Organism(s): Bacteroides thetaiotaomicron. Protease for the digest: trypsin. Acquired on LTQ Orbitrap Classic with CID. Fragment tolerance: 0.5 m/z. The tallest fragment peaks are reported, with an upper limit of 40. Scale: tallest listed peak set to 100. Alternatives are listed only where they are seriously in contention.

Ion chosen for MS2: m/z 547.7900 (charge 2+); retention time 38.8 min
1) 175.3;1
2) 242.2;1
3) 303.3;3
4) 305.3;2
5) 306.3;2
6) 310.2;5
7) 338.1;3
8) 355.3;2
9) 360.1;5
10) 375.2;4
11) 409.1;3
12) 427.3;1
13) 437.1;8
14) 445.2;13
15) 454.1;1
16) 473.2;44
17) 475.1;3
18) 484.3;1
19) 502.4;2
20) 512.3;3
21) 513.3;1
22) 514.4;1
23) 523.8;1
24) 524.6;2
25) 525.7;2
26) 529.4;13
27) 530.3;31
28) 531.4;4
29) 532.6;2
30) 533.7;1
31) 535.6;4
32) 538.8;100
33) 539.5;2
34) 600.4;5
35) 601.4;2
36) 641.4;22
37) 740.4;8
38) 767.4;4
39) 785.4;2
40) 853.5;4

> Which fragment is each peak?
538.8 parent-H2O++, 641.4 y5+, 740.4 y6+, 310.2 y2+, 767.4 b7-H2O+, 853.5 y7+, 338.1 b3-NH3+, 355.3 b3+, 785.4 b7+

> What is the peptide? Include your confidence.
  QLIVSEDYK (confident)